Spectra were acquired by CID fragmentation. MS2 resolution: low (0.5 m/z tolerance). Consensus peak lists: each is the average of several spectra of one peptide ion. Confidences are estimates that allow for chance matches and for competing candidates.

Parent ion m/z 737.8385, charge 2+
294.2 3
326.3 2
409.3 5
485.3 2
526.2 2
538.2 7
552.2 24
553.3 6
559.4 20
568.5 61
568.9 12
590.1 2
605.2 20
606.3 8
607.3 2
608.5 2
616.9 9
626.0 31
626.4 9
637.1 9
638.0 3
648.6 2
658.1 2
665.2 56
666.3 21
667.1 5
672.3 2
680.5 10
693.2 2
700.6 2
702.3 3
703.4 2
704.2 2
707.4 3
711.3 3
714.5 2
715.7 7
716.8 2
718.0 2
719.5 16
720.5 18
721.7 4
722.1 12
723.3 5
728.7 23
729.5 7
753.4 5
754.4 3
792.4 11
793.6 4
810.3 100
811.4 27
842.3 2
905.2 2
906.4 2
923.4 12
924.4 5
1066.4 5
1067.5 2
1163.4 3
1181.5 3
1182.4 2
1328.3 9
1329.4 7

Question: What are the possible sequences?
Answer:
1. Q(pyro)IDPDLGSQEDFK, almost certain

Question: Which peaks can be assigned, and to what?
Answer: y2 (294.2), y4 (538.2), b5 (552.2), b5 isotope (553.3), y10-H2O++ (559.4), y10++ (568.5), y11-H2O++ (616.9), y11++ (626.0), b6 (665.2), y5 (666.3), prec-H2O++ (728.7), y6 (753.4), y6 isotope (754.4), y7-H2O or b8-NH3 (792.4), y7 (810.3), y7 isotope (811.4), y8 (923.4), y8 isotope (924.4), b10 (1066.4), b10 isotope (1067.5), b11-H2O (1163.4), b11 (1181.5), b11 isotope (1182.4)

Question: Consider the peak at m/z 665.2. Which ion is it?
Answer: m/z 665.2 is identified as b6, representing the first 6 residues (QIDPDL), charge 1+.

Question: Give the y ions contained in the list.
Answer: y2, y4, y5, y6, y7, y8, y10 and y11.

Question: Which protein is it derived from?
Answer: Amino acid transporter heavy chain SLC3A2 (Slc3a2, Q794F9), residues 172 to 184.